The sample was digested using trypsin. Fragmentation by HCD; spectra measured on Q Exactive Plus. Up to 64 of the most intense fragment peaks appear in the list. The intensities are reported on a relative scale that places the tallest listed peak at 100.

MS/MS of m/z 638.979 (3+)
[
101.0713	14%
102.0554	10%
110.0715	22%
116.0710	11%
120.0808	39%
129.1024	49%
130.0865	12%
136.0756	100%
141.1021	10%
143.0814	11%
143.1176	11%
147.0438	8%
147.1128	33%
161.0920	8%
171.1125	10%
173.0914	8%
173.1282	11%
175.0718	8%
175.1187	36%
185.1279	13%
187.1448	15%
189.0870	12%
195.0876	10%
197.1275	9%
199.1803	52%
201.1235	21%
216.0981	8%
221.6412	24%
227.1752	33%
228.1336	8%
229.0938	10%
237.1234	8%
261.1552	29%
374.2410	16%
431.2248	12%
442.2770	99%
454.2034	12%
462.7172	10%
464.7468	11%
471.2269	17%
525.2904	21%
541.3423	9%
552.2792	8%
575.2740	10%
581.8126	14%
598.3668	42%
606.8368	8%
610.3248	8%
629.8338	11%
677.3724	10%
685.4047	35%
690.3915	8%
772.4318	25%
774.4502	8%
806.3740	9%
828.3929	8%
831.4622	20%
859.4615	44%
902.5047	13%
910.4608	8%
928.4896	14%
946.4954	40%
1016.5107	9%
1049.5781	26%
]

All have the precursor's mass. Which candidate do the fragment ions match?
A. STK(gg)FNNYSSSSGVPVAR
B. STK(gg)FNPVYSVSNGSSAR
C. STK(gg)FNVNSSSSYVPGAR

Answer: A (STK(gg)FNNYSSSSGVPVAR). The b and y ion matches total 12 for A, 3 for B and 3 for C.

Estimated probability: 99%
Assigned peaks: imm. F 120.08, imm. Y 136.08, int VA-CO 143.12, a2+ 161.09, int VA 171.11, int SS 175.07, y1+ 175.12, b2+ 189.09, int VP 197.13, y4++ 221.64, int NN 229.09, b3+ 431.22, y4+ 442.28, y10-H2O++ 464.75, y5+ 541.34, y6+ 598.37, y7+ 685.40, y8+ 772.43, b6+ 806.37, y9+ 859.46, y10-H2O+ 928.49, y10+ 946.50